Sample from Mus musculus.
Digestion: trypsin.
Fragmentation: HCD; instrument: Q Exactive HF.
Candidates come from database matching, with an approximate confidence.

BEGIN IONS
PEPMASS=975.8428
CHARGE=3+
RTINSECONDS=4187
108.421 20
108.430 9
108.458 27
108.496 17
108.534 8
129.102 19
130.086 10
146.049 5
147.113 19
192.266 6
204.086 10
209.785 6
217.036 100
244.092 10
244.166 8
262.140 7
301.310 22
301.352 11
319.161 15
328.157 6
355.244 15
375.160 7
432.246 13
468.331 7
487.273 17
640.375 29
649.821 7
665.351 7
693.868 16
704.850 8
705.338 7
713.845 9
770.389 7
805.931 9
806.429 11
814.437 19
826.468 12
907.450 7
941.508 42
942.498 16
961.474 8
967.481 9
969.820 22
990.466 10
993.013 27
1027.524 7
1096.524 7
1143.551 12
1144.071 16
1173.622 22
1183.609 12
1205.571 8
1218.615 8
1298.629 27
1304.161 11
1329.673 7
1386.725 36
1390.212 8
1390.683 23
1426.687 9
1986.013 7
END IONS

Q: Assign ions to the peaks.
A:
147.113	y1
262.140	y2
319.161	y3
432.246	y4
487.273	y9++
1173.622	y11
665.351	y13++
1386.725	y14
693.868	y14++
814.437	y16++
993.013	y21++
1143.551	y24++
355.244	b3
468.331	b4
640.375	b6
826.468	b8
941.508	b9
1183.609	b13
1298.629	b14
649.821	b14++
1426.687	b15
713.845	b15++
770.389	b16++
1304.161	b27++
1390.212	b29++
129.102	y1-H2O
130.086	y1-NH3
805.931	y16-NH3++
704.850	b15-H2O++
705.338	b15-NH3++
969.820	p-H2O+++
244.092	int(DQ)
806.429	y16-NH3++ isotope

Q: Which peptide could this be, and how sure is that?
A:
  RVVLGDSVDGGGADQLGGVAEVRGTQLGDK: 99%